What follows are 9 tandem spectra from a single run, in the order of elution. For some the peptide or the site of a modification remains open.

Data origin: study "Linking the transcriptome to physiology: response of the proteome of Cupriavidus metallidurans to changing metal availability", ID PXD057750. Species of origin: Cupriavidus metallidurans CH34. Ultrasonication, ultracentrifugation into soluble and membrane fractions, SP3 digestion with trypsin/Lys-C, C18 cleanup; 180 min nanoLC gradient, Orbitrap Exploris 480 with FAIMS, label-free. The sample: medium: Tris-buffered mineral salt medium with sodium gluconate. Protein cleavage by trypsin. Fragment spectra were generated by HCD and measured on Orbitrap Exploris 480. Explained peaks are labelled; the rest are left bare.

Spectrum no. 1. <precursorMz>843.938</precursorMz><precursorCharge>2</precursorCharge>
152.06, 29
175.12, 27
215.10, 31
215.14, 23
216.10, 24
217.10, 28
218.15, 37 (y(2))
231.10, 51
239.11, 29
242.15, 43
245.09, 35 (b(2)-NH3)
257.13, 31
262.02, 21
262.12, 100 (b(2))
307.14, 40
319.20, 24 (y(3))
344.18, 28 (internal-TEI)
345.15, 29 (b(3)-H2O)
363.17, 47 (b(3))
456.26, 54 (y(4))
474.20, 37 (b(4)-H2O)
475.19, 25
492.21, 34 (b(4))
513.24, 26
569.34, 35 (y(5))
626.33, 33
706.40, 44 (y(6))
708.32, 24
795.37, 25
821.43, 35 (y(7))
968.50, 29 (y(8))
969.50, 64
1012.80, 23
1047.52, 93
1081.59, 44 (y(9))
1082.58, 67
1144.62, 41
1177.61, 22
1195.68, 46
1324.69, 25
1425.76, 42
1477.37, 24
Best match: FNTEIIFDHIHTAK selected as M+1
Estimated confidence: near certain
Lower-ranked matches: none
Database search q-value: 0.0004

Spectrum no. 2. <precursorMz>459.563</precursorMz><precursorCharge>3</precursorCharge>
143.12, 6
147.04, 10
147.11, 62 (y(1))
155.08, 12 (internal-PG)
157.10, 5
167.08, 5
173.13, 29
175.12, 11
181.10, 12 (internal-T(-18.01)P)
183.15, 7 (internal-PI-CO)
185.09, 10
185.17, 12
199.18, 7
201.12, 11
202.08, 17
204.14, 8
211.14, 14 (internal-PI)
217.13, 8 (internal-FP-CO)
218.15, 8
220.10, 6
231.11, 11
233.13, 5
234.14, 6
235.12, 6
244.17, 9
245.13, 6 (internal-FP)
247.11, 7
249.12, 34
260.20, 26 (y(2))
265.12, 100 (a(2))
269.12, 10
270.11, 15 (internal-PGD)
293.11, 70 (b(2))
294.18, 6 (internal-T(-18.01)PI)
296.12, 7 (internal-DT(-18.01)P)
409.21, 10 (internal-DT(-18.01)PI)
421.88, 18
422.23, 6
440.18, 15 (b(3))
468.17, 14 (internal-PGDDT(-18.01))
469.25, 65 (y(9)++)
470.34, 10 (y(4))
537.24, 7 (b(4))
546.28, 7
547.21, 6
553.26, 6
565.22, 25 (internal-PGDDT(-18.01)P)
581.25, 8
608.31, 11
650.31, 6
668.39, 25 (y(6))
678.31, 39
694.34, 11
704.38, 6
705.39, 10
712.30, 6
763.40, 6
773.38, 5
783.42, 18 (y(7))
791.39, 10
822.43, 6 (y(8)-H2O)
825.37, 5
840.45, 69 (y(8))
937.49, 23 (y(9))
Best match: YEFPGDDT(-18.01)PIIK
Estimated confidence: toss-up
Lower-ranked matches: YEFPGDD(-18.01)TPIIK [long shot]; YEFPGD(-18.01)DTPIIK [long shot]
These differ only in where the modification sits.

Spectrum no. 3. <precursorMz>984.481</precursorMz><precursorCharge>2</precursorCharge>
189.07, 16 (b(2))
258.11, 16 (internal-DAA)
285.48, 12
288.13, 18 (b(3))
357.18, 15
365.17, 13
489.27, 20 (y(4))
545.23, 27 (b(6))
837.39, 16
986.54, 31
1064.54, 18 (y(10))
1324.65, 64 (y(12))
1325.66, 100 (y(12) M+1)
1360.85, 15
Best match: GMVDAAVPYYGGGIQN(+0.98)NLK
Estimated confidence: toss-up
Lower-ranked matches: GMVDAAVPYYGGGIQNN(+0.98)LK [long shot]
These differ only in where the modification sits.

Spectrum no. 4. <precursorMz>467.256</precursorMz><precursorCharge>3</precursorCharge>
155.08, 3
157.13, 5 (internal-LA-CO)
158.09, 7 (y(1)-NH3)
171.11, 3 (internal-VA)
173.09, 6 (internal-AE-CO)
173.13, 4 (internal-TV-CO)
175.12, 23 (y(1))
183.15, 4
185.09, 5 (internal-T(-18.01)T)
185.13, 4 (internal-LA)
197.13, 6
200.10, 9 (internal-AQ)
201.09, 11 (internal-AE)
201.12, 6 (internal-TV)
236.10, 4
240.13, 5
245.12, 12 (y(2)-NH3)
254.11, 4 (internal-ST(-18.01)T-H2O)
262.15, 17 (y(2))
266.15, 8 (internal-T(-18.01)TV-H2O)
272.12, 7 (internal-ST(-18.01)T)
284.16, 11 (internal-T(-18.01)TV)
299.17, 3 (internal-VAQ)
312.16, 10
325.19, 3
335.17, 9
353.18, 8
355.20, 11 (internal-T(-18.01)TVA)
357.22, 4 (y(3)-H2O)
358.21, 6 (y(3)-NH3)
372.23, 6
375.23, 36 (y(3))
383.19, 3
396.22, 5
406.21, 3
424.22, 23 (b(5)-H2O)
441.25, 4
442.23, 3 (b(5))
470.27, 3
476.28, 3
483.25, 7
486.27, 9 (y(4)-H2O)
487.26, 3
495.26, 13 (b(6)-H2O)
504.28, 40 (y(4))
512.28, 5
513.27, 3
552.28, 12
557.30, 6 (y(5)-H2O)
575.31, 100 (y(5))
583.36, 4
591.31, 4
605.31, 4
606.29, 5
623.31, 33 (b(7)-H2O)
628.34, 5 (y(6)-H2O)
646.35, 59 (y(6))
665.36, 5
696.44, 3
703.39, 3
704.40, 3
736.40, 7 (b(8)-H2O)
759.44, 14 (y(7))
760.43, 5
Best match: AST(-18.01)TVAQLAAELSR
Estimated confidence: long shot
Lower-ranked matches: ASTT(-18.01)VAQLAAELSR [long shot]; AS(-18.01)TTVAQLAAELSR [long shot]
These differ only in where the modification sits.

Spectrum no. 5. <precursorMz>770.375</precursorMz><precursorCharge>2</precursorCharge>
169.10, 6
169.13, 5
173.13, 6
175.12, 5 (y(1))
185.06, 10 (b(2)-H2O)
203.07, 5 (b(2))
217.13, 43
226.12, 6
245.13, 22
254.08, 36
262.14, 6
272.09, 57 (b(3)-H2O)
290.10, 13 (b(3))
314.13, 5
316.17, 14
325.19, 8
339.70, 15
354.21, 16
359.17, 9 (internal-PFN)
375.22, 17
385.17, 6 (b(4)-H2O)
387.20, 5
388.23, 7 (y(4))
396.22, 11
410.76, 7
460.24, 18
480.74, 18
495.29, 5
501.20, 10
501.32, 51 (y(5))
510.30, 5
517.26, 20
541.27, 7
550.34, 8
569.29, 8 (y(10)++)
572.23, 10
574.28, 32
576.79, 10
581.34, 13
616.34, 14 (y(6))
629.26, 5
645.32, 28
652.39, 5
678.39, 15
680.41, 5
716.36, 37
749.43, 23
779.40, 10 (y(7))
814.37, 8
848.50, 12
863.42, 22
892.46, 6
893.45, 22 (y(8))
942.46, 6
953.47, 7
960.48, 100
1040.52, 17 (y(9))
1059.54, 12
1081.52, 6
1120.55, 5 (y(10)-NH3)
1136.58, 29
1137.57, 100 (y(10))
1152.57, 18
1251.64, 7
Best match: DSSIPFNYN(+0.98)LGGVR
Estimated confidence: near certain
Lower-ranked matches: none
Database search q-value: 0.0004

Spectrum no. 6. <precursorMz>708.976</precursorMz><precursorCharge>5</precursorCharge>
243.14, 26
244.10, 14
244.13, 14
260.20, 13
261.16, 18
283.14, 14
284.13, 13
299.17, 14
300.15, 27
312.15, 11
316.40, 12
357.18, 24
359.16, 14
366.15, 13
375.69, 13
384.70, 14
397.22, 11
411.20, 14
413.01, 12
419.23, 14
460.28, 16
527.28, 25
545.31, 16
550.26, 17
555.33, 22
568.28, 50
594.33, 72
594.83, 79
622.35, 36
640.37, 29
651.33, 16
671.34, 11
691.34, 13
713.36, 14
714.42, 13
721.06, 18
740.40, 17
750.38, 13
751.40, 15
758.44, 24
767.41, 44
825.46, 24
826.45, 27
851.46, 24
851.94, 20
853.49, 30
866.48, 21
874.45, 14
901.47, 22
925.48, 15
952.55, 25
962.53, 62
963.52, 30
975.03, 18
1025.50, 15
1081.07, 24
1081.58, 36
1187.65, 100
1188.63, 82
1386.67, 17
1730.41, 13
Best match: no peptide assigned

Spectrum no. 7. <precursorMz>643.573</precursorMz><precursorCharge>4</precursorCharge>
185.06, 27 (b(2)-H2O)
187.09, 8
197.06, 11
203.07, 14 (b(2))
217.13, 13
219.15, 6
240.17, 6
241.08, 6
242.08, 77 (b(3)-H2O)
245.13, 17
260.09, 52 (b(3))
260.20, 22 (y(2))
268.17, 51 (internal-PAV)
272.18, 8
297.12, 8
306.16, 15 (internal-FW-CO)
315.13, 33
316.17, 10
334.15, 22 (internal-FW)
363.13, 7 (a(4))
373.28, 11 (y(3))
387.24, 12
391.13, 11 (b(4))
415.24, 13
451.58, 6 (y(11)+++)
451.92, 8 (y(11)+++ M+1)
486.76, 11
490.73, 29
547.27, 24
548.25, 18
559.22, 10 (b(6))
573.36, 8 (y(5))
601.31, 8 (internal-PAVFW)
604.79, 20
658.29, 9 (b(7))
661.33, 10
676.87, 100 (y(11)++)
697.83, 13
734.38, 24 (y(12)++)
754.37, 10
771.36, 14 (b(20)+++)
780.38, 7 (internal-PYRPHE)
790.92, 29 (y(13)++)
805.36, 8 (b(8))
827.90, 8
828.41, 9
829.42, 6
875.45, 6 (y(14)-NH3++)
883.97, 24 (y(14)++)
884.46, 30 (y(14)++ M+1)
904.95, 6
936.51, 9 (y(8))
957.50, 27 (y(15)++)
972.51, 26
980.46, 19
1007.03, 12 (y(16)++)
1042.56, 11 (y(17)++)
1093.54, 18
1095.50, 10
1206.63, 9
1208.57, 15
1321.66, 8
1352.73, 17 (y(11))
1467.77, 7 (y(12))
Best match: N(+0.98)SGMPAVFWLDPYRPHEAELIK
Estimated confidence: very likely
Lower-ranked matches: none
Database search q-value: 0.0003

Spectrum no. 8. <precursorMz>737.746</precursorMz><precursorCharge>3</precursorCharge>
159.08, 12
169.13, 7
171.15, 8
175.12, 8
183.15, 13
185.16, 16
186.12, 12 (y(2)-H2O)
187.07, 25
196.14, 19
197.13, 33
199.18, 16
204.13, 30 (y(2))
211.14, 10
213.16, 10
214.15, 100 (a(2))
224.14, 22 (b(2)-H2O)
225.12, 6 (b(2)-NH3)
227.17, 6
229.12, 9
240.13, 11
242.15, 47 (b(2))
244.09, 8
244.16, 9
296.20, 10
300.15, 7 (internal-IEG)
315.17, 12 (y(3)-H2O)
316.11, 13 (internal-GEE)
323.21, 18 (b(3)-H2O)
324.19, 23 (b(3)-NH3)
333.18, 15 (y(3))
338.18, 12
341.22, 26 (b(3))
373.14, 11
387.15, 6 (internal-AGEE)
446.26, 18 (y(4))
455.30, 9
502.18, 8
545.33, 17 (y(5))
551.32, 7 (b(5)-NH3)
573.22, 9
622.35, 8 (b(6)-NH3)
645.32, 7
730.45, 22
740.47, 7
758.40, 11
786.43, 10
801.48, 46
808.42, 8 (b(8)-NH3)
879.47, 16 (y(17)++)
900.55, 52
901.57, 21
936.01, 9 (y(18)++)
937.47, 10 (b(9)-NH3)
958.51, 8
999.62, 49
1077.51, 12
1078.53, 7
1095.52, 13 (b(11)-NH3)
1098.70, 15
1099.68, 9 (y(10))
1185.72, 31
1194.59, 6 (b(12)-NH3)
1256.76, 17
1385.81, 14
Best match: QIVLNAGEEASVVVAK(+58.01)VIEGK
Estimated confidence: long shot
Lower-ranked matches: none

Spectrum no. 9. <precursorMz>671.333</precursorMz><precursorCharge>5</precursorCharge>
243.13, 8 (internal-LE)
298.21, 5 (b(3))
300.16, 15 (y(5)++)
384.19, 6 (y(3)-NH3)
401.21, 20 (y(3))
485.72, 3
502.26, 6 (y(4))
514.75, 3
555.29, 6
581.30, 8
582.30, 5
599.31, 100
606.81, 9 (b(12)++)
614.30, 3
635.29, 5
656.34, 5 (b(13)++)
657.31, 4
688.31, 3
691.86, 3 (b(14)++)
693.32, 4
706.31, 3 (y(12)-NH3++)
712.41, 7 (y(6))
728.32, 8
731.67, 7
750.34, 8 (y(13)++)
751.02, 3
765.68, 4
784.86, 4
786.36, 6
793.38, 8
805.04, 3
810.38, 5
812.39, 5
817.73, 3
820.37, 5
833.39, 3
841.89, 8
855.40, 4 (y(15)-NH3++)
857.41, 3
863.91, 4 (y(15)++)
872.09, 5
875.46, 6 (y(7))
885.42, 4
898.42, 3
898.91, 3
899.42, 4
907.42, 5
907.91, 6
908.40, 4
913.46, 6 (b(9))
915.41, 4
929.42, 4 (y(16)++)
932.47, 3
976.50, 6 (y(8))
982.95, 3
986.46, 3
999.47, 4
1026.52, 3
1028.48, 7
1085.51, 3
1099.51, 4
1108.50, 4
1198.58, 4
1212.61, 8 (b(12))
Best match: LALEGDKGELGEVAIMNLADALDTYIPTPER, carrying a potassium ion in place of a proton (+37.956 Da) at an undetermined site
Estimated confidence: very likely
Lower-ranked matches: none